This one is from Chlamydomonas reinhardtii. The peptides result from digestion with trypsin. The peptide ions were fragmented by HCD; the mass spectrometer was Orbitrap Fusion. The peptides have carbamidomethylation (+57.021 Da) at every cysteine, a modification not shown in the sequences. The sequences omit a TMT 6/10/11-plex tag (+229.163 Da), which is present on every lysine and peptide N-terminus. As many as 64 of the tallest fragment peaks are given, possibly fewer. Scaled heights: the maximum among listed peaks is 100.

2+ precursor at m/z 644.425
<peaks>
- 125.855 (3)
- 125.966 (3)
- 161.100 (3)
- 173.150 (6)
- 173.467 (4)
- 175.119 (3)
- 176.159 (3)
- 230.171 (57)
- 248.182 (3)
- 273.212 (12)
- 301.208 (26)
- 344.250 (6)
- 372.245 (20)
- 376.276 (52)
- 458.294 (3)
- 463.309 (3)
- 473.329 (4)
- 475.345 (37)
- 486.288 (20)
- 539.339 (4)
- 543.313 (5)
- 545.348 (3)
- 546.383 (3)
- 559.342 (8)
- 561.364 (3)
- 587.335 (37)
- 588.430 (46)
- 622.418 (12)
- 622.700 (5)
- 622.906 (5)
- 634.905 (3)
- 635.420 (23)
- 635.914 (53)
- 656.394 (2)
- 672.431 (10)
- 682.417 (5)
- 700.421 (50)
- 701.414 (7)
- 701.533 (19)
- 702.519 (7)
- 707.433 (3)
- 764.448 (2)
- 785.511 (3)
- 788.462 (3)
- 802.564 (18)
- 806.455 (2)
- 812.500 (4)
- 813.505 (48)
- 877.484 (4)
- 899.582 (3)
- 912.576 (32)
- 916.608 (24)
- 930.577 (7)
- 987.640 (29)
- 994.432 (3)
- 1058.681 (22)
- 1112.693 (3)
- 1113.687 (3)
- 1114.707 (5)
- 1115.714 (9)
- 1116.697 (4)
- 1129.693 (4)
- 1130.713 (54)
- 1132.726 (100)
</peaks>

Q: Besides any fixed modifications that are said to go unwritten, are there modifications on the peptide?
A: The answer is no.

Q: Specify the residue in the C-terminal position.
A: Lysine [K].

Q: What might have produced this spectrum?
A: AANTIIVK - 99%

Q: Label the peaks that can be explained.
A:
mz,ion
376.276,y1
475.345,y2
588.430,y3
802.564,y5
916.608,y6
987.640,y7
301.208,b1
372.245,b2
486.288,b3
587.335,b4
700.421,b5
813.505,b6
912.576,b7
899.582,y6-NH3
682.417,b5-H2O
273.212,a1
344.250,a2
458.294,a3
559.342,a4
672.431,a5
785.511,a6
635.420,precursor-H2O 2+
635.914,precursor-NH3 2+
230.171,whole tag

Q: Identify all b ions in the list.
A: b1, b2, b3, b4, b5, b6 and b7.

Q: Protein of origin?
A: Uncharacterized protein (CHLRE_09g392867v5, A0A2K3DCH9), residues 735 to 742 (other genes whose proteins hold it: 1).

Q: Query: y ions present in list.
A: y1, y2, y3, y5, y6 and y7.